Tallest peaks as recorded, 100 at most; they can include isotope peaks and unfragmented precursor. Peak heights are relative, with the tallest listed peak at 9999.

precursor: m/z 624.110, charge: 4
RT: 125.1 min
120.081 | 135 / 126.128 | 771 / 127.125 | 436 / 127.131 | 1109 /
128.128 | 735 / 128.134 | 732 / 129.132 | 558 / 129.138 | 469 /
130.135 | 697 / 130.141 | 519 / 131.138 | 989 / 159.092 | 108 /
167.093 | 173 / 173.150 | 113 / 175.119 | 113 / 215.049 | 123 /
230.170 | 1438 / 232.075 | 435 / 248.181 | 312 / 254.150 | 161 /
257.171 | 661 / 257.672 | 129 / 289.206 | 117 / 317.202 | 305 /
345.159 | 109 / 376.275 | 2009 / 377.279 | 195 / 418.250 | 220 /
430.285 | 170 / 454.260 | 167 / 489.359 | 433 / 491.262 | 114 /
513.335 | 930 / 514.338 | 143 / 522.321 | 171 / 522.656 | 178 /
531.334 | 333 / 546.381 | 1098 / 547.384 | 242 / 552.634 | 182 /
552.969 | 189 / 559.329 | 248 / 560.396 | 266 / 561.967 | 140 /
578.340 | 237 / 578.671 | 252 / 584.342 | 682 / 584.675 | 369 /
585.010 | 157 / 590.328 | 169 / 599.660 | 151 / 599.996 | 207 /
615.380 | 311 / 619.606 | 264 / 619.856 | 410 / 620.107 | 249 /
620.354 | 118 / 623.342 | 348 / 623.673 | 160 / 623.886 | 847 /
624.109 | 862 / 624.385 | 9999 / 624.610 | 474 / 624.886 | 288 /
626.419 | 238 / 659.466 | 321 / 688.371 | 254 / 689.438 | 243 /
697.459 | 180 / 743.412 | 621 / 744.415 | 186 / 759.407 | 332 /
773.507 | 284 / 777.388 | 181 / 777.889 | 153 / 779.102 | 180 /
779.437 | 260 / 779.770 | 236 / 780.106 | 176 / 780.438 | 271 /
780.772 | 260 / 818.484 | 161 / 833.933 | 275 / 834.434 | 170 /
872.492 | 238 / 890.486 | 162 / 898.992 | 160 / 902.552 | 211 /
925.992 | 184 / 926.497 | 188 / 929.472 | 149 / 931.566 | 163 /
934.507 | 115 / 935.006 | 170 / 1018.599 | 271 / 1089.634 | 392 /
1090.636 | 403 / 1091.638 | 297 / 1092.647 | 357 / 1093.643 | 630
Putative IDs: {"(tmt)-STLPDADREREAILAIHK(tmt)": "99%"}
Formula: C103[13C]8H187N29[15N]2O33
Calculated mass: 2492.4117 Da
Intensity explained: 46%
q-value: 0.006
Source protein: Alpha-actinin-4 (ACTN4, O43707)
Protein's organism: Homo sapiens
Order not fixed by the main ion series: P4-D5, A6-D7, R8-I13
Peaks accounted for: reporter ion 126.128 | reporter ion 127.125 | reporter ion 127.131 | reporter ion 128.128 | reporter ion 128.134 | reporter ion 129.132 | reporter ion 129.138 | reporter ion 130.135 | reporter ion 130.141 | reporter ion 131.138 | tag ion 230.170 | y2(2+) 257.171 | y2(2+)+i 257.672 | a1 289.206 | b1 317.202 | y1 376.275 | y1+i 377.279 | b2 418.250 | y2 513.335 | y2+i 514.338 | y11(3+) 522.321 | y11(3+)+i 522.656 | b3 531.334 | b13(3+) 561.967 | y13(3+) 584.342 | y13(3+)+i 584.675 | y13(3+)+2i 585.010 | b14(3+) 599.660 | b14(3+)+i 599.996 | precursor-H2O(4+) 619.606 | precursor-NH3(4+) 619.856 | precursor-NH3(4+)+i 620.107 | precursor-NH3(4+)+2i 620.354 | precursor(4+) 624.109 | y3 626.419 | y4 697.459 | b5 743.412 | b5+i 744.415 | b12-NH3(2+) 777.388 | b12-NH3(2+)+i 777.889 | b13-NH3(2+) 833.933 | b13-NH3(2+)+i 834.434 | b14(2+) 898.992 | b15-NH3(2+) 925.992 | b15-NH3(2+)+i 926.497 | b7 929.472 | b15(2+) 934.507 | b15(2+)+i 935.006

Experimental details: In terms of species, the sample is from Homo sapiens. Conditions of this sample: material: lung tissue; clinical group: never-smoker lung adenocarcinoma without EGFR or ALK alteration; extract: tryptic peptides, high-pH reversed-phase fraction, global proteome; fraction: 10. The proteins were cleaved with trypsin. Instrument: Q Exactive; fragmentation: HCD.